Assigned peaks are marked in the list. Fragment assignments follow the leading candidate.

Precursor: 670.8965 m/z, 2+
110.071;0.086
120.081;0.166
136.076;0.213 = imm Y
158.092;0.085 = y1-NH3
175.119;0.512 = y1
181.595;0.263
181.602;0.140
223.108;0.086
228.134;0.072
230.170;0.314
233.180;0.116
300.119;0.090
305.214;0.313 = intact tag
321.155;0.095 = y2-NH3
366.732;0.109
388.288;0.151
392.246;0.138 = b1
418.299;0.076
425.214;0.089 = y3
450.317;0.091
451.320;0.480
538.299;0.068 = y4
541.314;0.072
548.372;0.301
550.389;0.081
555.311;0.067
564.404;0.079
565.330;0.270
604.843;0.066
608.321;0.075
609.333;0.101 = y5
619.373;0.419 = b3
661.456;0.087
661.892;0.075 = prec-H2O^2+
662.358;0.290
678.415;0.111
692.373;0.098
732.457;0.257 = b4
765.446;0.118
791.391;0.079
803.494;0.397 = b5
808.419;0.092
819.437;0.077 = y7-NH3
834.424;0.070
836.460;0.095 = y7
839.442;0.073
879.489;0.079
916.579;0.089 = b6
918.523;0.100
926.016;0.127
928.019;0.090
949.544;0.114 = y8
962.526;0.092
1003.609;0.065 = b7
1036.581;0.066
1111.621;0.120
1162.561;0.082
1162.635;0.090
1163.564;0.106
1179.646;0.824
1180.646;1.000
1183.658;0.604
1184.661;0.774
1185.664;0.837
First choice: (tmtpro)-SINLALSYR
Match confidence: 0.99
Next best: none in contention
Molecular formula: C54[13C]7H102N14[15N]2O17; Precursor mass error: +0.0 ppm; Explained intensity: 26%; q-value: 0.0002; From protein: Kynurenine 3-monooxygenase (Kmo, Q91WN4); Organism: Mus musculus; Observed mass: 1339.778 Da

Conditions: Taxonomy: Mus musculus. A TMTpro 16-plex reference sample built from liver proteomes of eight genetically divergent mouse strains serves as a standard to measure reporter-ion interference, using peptides carrying strain-specific missense variants. The same mixed standard was injected in triplicate with three acquisition methods (high-resolution MS2, SPS-MS3, real-time-search MS3), each with and without FAIMS ion mobility. The proteins underwent trypsin digestion. Precursors were fragmented using HCD; instrument: Orbitrap Eclipse.